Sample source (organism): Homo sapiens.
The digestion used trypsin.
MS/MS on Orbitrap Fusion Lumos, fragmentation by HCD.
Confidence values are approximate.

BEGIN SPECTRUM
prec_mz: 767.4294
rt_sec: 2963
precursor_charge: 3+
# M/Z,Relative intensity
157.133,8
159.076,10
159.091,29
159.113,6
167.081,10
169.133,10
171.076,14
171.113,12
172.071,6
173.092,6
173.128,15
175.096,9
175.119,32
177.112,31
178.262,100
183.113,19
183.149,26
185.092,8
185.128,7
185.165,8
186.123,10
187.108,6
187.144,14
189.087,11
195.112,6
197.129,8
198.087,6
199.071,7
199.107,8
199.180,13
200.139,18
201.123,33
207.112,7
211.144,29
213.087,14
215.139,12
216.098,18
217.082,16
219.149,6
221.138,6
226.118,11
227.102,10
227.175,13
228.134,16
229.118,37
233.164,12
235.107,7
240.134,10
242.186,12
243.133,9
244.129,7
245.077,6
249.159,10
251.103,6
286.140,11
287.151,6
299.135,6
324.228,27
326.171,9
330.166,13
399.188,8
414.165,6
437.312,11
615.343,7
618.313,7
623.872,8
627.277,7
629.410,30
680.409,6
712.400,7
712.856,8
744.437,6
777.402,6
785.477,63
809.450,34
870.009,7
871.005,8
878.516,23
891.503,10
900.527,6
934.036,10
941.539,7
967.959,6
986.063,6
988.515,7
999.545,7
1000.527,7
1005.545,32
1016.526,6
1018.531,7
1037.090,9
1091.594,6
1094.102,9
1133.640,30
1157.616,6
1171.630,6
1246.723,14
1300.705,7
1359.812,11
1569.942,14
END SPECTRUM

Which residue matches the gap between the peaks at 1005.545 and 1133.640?
Difference 128.095, in line with lysine (K) (residue mass 128.095).

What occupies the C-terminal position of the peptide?
Arginine, R.

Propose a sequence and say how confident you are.
LDTSQWPLLLKNFDKLNVR
Estimated probability: 99%

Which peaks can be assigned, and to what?
159.09 [imm W], 175.12 [y1], 201.12 [a2], 229.12 [b2], 324.23 [int. PLL], 330.17 [b3], 399.19 [b4-H2O], 437.31 [int. PLLL], 623.87 [y10++], 629.41 [y5], 680.41 [y11++], 744.44 [y6], 785.48 [y13++], 870.01 [y14-NH3++], 878.52 [y14++], 891.50 [y7], 934.04 [y15-NH3++], 986.06 [y16++], 988.52 [y8-NH3], 1005.55 [y8], 1094.10 [y18++], 1133.64 [y9], 1246.72 [y10], 1359.81 [y11], 1569.94 [y13]

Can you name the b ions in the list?
b2 and b3.